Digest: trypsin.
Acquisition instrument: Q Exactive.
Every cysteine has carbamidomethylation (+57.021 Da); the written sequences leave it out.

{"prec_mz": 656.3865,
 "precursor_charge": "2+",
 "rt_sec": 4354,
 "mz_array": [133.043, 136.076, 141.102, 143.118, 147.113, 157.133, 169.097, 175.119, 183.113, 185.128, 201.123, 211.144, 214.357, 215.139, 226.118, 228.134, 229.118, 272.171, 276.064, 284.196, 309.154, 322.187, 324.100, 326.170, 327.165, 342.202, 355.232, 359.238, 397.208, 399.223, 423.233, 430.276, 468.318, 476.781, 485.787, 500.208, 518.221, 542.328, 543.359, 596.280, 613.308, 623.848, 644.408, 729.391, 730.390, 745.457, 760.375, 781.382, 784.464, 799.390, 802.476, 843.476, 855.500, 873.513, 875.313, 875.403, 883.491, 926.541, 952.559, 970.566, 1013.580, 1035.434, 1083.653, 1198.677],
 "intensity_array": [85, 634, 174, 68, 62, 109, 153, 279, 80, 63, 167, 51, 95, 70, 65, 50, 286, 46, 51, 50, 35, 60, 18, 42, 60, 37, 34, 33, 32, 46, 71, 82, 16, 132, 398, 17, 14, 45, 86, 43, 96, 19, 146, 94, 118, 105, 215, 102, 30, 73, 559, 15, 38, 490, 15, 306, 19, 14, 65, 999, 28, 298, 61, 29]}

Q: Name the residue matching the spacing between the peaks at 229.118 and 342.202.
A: Between the peaks lies a gap of 113.084, matching leucine or isoleucine (L/I), for which the residue mass is 113.084.

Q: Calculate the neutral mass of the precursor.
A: Take the m/z, subtract 1.00728, multiply what remains by 2, and you get 1310.758 Da.

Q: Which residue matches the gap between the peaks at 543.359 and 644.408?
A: The spacing comes out at 101.049. That corresponds to threonine (T), residue mass 101.048.

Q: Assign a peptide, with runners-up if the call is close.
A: LDLPAGTTLAALR (confidence 0.99)

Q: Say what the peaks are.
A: y1 175.119; y3 359.238; y4 430.276; y5 543.359; y6 644.408; y7 745.457; y8 802.476; y9 873.513; y10 970.566; y10(2+) 485.787; y11 1083.653; y11(2+) 542.328; y12 1198.677; b2 229.118; b3 342.202; y8-18 784.464; y9-18 855.500; y10-18 952.559; y10-18(2+) 476.781; a2 201.123; PA-28 internal 141.102; LA-28 internal 157.133; PA internal 169.097; LA internal 185.128; LP internal 211.144; TL internal 215.139; PAG internal 226.118; DLP internal 326.170; PAGT internal 327.165; DLPA internal 397.208

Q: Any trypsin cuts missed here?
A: The peptide contains none.

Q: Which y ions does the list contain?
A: y1, y3, y4, y5, y6, y7, y8, y9, y10, y11 and y12.